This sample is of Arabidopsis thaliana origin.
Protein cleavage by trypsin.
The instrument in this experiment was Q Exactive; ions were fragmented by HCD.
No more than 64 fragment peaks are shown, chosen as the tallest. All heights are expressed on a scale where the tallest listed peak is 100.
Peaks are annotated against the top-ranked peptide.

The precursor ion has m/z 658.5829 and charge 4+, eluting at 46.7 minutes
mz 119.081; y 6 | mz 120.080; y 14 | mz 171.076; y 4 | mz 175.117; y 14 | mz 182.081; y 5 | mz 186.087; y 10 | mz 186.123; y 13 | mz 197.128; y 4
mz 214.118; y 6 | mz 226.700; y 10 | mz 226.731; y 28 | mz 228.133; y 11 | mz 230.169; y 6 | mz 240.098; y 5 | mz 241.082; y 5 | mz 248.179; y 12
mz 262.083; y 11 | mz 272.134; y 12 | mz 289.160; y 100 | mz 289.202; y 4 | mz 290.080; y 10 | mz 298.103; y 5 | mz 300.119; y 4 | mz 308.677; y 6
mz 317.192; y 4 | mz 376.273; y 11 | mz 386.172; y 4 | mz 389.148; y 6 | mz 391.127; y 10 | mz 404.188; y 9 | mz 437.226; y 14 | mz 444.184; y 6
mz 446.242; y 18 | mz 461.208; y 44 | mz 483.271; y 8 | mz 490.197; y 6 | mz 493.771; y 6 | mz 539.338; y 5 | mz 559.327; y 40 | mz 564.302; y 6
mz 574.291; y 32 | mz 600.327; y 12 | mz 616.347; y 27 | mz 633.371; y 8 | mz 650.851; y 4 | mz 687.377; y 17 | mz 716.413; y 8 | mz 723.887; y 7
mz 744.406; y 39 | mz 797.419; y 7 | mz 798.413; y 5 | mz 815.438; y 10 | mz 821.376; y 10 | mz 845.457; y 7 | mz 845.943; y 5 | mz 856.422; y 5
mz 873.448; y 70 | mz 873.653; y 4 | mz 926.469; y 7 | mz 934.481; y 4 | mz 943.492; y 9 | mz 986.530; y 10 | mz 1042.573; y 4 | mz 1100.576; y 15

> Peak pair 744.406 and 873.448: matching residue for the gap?
Observed 129.042, residue mass 129.043, matched to glutamate (E).

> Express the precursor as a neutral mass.
By the relation M = (m/z − 1.00728) × 4, M is 2630.302 Da.

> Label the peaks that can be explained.
175.12: y1; 289.16: y2; 404.19: y3; 461.21: y4; 574.29: y5; 687.38: y6; 815.44: y7; 943.49: y8; 446.24: b2; 559.33: b3; 616.35: b4; 744.41: b5; 873.45: b6; 986.53: b7; 1100.58: b8; 272.13: y2-NH3; 386.17: y3-H2O; 444.18: y4-NH3; 798.41: y7-NH3; 926.47: y8-NH3; 856.42: b6-NH3; 716.41: a5; 845.46: a6; 186.09: internal GQ; 186.12: internal NV-CO; 214.12: internal NV; 228.13: internal IN; 262.08: internal TC(cam); 290.08: internal C(cam)E; 389.15: internal C(cam)EV; 391.13: internal TC(cam)E; 490.20: internal VTC(cam)E; 230.17: intact tag

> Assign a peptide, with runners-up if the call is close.
(tmt)-DTLGQEINVTC(cam)EVQQLLGN(deam)NR
Chance of being right: 98%

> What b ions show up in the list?
b2, b3, b4, b5, b6, b7 and b8.

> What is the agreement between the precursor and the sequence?
By calculation the m/z is 658.5866, which means an error of -5.6 ppm.